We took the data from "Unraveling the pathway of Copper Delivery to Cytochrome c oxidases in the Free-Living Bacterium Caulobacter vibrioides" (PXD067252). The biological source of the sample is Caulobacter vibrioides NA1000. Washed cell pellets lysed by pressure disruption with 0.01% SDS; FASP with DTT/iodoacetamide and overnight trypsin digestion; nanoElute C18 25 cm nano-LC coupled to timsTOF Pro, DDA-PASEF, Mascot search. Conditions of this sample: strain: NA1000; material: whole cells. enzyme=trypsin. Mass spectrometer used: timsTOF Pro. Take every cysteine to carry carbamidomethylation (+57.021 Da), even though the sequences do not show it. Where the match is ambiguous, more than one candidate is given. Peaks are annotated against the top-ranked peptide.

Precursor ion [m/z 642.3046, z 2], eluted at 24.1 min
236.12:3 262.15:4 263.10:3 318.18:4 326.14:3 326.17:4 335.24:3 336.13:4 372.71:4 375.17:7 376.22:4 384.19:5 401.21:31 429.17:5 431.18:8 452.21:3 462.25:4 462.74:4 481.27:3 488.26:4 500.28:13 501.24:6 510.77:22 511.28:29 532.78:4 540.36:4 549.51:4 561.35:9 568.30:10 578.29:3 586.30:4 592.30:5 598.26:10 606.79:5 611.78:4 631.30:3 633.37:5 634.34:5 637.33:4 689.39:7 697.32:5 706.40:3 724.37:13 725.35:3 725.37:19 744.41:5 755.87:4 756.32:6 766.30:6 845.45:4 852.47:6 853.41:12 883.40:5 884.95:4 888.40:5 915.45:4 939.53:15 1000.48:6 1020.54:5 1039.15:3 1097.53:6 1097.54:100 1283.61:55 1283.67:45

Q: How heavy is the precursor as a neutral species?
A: 1282.595 Da, the result of (m/z minus 1.00728) times 2.

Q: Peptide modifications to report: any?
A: The answer is no.

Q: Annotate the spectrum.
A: VPE internal at 326.17; y3-NH3 at 384.19; y3 at 401.21; b4 at 431.18; y4 at 500.28; PFESH internal at 598.26; y10^2+ at 606.79; y5 at 637.33; y6 at 724.37; b7-H2O at 766.30; y7 at 853.41; b8 at 883.40; y8 at 1000.48; y9 at 1097.54

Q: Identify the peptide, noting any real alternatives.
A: ADPFESHVPER
Confidence in the match: almost certain, 99%
Competing matches: none in contention

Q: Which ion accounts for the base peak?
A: That peak, m/z 1097.54, is y9: the last 9 residues (PFESHVPER), charge 1+.

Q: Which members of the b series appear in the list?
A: b4 and b8.

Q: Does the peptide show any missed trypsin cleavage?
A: None were missed.

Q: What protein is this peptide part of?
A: Protein ImuB (imuB, B8H428), residues 326 to 336.